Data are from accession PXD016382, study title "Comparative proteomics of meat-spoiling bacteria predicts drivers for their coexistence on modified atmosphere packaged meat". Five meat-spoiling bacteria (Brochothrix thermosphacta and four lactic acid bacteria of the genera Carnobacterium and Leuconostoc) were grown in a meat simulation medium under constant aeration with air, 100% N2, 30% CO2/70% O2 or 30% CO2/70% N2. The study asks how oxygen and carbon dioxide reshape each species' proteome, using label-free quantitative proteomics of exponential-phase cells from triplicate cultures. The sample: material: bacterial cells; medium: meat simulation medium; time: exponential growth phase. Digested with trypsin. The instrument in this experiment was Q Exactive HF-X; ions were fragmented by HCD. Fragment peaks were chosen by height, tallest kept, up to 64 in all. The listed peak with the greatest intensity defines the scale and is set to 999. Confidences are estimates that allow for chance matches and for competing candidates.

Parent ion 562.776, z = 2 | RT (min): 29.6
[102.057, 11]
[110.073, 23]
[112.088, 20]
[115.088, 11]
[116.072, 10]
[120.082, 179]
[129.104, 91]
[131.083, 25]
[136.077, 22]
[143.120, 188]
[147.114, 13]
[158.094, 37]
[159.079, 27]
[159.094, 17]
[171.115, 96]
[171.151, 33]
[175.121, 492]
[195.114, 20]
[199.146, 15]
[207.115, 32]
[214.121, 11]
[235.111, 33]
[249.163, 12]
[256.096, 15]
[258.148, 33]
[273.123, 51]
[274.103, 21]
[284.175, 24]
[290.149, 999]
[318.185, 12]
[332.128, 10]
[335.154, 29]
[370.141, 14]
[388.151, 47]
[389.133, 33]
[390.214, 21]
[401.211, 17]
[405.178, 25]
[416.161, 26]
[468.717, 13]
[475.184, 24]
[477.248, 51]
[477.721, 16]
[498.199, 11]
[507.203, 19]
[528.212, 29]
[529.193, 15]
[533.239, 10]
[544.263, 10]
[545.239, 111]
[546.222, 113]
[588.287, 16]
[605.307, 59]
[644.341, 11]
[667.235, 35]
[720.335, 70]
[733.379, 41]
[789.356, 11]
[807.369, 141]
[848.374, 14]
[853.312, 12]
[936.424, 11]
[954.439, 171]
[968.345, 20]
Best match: AVFSDQSTNR
Certainty: near certain
PTMs: none
Calculated mass: 1123.5258 Da
Matched intensity: 44%
Bonds covered: 7 of 9
Taxon: Leuconostoc gasicomitatum
Measured neutral mass: 1123.537 Da
Peptide ends: one end was not made by the enzyme
Fragment matches:
112.088,imm(R-17)
120.082,imm(F)
143.120,a(2)
158.094,y(1)-17
171.115,b(2)
175.121,y(1)
207.115,FS-28 internal
235.111,FS internal
318.185,b(3)
390.214,y(3)
468.717,y(8)-18^2
477.248,y(4)
477.721,y(8)^2
588.287,y(5)-17
605.307,y(5)
720.335,y(6)
789.356,y(7)-18
807.369,y(7)
936.424,y(8)-18
954.439,y(8)